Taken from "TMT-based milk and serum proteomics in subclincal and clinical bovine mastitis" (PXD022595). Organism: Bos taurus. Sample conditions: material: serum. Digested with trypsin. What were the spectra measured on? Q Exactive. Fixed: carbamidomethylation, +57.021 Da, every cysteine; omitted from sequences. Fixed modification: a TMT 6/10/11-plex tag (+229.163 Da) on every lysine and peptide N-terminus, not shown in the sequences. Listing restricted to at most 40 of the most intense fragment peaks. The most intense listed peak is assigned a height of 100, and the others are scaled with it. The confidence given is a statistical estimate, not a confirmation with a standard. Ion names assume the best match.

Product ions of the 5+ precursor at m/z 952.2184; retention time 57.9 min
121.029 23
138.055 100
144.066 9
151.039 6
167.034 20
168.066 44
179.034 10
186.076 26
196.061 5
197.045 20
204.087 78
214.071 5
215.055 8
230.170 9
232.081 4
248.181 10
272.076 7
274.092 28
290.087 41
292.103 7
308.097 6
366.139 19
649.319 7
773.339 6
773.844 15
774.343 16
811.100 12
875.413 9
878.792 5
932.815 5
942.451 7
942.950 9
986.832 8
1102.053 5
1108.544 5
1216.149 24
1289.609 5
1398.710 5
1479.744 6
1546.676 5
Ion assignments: -
Interpretation: no reliable match